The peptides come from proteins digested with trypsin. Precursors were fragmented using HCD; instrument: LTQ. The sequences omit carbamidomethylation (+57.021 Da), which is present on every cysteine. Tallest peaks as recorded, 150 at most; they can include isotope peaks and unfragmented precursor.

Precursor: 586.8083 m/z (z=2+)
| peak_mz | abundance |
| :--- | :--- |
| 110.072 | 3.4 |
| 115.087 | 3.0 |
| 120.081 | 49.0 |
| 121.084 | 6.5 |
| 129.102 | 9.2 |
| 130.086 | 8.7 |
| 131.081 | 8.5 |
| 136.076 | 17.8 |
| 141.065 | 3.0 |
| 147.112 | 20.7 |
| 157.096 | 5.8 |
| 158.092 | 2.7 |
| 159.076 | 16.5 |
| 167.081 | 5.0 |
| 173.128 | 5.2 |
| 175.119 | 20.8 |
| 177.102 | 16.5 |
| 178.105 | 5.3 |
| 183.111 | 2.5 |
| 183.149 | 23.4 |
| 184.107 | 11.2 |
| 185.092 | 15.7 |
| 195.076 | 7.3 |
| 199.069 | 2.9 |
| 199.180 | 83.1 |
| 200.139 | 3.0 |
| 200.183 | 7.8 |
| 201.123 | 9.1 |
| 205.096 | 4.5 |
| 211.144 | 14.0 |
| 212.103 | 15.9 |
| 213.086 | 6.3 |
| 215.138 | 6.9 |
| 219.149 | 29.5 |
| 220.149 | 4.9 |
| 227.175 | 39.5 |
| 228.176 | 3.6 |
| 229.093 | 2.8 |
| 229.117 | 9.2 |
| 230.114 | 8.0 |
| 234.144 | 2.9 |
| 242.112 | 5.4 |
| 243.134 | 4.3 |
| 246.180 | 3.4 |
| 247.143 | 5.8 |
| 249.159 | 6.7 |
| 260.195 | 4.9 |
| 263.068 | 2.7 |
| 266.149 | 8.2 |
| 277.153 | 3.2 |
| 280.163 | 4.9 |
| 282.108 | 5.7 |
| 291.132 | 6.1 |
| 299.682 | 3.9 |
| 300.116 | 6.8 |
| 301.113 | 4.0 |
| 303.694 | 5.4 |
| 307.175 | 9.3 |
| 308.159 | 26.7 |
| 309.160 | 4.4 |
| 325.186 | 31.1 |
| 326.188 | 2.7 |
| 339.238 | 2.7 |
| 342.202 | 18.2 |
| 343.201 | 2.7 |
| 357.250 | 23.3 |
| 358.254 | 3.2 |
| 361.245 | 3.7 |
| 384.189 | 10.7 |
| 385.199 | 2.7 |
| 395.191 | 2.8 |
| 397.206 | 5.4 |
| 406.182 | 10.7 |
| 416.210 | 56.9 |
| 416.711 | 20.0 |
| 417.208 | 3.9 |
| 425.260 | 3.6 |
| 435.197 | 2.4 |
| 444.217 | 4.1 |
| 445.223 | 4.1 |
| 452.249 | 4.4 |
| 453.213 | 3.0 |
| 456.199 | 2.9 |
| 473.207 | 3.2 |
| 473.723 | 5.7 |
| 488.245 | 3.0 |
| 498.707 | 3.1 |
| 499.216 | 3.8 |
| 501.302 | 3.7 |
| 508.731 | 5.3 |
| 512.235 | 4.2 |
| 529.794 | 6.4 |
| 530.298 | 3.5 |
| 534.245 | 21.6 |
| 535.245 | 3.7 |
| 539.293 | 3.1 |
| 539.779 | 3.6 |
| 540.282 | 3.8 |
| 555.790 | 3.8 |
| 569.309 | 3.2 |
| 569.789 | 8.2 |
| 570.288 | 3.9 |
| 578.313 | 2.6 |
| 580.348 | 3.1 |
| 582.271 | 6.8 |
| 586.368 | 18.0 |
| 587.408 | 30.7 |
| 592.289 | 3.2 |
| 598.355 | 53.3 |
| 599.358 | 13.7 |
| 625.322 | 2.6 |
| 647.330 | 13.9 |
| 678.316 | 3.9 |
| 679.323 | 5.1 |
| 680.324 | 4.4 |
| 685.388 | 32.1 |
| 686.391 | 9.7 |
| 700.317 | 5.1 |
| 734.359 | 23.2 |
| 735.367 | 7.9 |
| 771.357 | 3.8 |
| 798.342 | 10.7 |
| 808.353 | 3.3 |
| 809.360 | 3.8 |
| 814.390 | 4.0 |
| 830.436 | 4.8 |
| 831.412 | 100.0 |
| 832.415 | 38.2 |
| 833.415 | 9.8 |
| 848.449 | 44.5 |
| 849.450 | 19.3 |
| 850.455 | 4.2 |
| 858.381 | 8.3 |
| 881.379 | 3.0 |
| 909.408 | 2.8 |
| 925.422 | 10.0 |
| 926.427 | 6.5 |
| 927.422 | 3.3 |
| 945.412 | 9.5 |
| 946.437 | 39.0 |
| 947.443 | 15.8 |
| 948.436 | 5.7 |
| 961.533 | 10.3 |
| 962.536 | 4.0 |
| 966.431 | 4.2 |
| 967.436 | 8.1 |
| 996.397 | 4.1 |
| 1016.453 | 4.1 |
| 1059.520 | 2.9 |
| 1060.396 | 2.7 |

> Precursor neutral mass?
In daltons, 1171.602, from (m/z − 1.00728) × 2.

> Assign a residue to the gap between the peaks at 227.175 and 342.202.
Peak-to-peak difference 115.027; matches aspartate (D), residue mass 115.027.

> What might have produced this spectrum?
LLDPSLQCAR
ID confidence: 99%

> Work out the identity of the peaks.
- y1, 175.119
- y3, 406.182
- y4, 534.245
- y5, 647.330
- y6, 734.359
- y7, 831.412
- y7++, 416.210
- y8, 946.437
- y8++, 473.723
- y9, 1059.520
- b2, 227.175
- b3, 342.202
- y1-NH3, 158.092
- y7-NH3, 814.390
- a2, 199.180
- a2 M+1, 200.183
- b2 M+1, 228.176
- y7++ M+1, 416.711
- y4 M+1, 535.245
- y6 M+1, 735.367
- y7 M+1, 832.415
- y7 M+2, 833.415
- y8 M+1, 947.443
Likely also present: FVDNALDYSK/2 at m/z 586.29, with y1 147.112, y2 234.144, b2 247.143, y3 397.206, y4 512.235, y5 625.322, y8 925.422